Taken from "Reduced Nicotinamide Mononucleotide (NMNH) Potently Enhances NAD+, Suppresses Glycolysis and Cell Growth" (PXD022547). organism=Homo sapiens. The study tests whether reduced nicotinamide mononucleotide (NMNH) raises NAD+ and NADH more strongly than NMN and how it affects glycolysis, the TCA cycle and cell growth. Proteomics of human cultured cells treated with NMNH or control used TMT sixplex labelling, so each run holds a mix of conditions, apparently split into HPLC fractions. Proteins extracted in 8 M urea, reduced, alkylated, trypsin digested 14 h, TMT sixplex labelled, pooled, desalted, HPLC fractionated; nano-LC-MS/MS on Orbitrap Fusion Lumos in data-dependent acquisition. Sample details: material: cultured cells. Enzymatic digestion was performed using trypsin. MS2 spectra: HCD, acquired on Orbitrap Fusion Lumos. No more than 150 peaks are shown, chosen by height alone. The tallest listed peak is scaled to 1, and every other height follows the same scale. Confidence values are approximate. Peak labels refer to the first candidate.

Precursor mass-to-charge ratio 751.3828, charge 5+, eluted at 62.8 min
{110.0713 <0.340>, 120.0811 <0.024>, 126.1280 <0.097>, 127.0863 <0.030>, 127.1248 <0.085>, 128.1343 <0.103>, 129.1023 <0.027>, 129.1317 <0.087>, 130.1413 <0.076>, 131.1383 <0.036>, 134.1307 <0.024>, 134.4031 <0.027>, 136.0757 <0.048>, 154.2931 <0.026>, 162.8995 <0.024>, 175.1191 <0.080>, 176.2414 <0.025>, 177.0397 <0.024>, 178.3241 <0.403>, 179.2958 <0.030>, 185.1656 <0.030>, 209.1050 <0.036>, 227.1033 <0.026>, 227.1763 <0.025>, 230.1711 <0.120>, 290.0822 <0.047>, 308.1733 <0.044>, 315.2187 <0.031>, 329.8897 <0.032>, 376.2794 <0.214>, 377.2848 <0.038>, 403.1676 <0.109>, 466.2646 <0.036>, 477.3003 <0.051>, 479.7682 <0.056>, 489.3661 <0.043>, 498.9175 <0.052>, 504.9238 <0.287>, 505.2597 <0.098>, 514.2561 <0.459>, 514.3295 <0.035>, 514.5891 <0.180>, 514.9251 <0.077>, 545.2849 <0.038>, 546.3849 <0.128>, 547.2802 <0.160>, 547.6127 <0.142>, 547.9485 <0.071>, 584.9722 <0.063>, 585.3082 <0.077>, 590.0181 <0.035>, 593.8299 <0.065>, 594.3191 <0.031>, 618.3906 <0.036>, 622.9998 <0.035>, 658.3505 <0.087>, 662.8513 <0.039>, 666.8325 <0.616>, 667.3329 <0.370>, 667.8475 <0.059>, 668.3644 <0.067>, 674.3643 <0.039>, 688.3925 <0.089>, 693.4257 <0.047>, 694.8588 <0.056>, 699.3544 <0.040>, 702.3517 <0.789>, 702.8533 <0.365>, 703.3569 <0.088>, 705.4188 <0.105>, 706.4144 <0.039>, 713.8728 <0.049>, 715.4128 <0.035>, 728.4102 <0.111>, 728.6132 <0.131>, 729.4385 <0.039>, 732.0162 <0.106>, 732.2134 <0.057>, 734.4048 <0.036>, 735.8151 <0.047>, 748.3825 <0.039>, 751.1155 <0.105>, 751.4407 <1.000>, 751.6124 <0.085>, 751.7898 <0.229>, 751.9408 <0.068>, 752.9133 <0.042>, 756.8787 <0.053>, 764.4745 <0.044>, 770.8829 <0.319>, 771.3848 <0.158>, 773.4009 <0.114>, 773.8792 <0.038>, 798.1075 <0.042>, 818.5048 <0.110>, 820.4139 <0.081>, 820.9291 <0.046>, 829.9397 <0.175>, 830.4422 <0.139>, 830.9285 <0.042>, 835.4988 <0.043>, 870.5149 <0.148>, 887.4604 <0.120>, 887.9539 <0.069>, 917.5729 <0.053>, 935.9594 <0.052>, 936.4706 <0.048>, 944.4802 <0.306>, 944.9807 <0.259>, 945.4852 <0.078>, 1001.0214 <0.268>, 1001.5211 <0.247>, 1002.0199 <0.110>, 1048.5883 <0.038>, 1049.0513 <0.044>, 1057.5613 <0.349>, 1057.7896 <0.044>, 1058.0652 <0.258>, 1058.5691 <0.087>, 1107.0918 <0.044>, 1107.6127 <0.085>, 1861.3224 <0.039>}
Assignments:
175.12,y1 +R
870.51,y8
593.83,y10++ +C[Carbamidomethyl]R
658.35,y11++ +E
773.40,y13++ +TE
829.94,y14++ +I
887.46,y15++ +D
944.48,y16++ +N
1001.02,y17++ +L
1057.56,y18++ +I
1107.09,y19++ +V
479.77,b6++
545.28,b7++ +M
666.83,b9++ +QD
702.35,b10++ +A
770.88,b11++ +H
514.26,b11+++
820.41,b12++ +V
547.28,b12+++
584.97,b13+++ +I
585.31,y10-NH3++
713.87,y12-H2O++
820.93,y14-H2O++
935.96,y16-NH3++
1049.05,y18-NH3++
209.11,int(AH)
227.18,int(IL)
290.08,int(EC[Carbamidomethyl])
308.17,int(AHV)
110.07,Imm-H
230.17,tag ion
126.13,tag reporter
127.12,tag reporter
128.13,tag reporter
129.13,tag reporter
130.14,tag reporter
131.14,tag reporter
514.59,b11+++ iso1
514.93,b11+++ iso2
547.61,b12+++ iso1
547.95,b12+++ iso2
667.33,b9++ iso1
702.85,b10++ iso1
703.36,b10++ iso2
771.38,b11++ iso1
830.44,y14++ iso1
944.98,y16++ iso1
945.49,y16++ iso2
1001.52,y17++ iso1
1002.02,y17++ iso2
1058.07,y18++ iso1
1058.57,y18++ iso2
Leading candidate: K[TMT6plex]GEREEMQDAHVILNDITEEC[Carbamidomethyl]RPPSSLITR, firm, 98%
PTMs: a TMT 6/10/11-plex tag on K1 and carbamidomethylation on C21 | Calculated monoisotopic mass: 3751.8824 Da | Backbone bonds with an ion: 15 of 29 | From protein: Integrin-linked kinase-associated serine/threonine phosphatase 2C (ILKAP, Q9H0C8) | Residues: 115-144 | Order taken from the database: K1-E6, Q8-D9, T18-E19, C21-R22, P23-T29